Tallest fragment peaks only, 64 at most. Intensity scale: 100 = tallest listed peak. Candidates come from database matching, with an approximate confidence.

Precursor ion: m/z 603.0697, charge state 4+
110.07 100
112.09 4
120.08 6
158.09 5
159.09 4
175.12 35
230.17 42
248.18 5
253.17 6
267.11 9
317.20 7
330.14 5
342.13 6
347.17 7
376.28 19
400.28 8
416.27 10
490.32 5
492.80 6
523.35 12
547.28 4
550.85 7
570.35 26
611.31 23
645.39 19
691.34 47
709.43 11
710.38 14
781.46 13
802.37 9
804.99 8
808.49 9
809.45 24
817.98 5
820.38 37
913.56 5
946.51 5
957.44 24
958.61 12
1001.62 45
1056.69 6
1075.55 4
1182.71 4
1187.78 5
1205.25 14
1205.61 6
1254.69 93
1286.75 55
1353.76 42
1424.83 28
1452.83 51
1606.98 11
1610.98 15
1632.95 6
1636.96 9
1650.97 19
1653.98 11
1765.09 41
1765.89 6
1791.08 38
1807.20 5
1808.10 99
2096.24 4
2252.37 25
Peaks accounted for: [(110.07, "immonium H"), (1254.69, "b9"), (1452.83, "b11"), (691.34, "y7"), (1353.76, "b10"), (230.17, "tag ion"), (820.38, "y8"), (175.12, "y1"), (1424.83, "a11"), (957.44, "y9"), (416.27, "b2"), (802.37, "y8-H2O"), (267.11, "HE internal"), (317.20, "b1"), (347.17, "y3"), (342.13, "PED internal"), (1765.89, "y16"), (330.14, "y3-NH3"), (913.56, "b6"), (158.09, "y1-NH3"), (547.28, "y5"), (112.09, "immonium R-NH3")]
Call: [TMT6plex]-SVIDLRPEDVVHESGSLGDR - 0.99
Formula: C99[13C]4H170N29[15N]O36; Monoisotopic mass: 2408.2499 Da; Error: -0.1 ppm; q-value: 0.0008; Protein match: Synaptotagmin-like protein 4 (SYTL4, Q96C24); Residues: 274-293; Order not fixed by the main ion series: I3-D4, L5-R6, P7-D9, S14-G15, S16-L17, G18-D19

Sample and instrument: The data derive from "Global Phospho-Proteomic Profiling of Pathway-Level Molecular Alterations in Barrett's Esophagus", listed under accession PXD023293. Sample source (organism): Homo sapiens. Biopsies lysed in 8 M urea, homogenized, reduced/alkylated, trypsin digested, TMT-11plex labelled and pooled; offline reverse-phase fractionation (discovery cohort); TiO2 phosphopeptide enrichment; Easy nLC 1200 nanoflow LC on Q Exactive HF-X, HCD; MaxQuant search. Sample conditions: material: esophageal biopsy; multiplexed: Barrett's esophagus, paired adjacent normal and non-Barrett's control biopsies. The proteins were cleaved with trypsin. Mass spectrometer used: Q Exactive HF-X. Charge deconvolution was applied to those fragments whose charge was readable.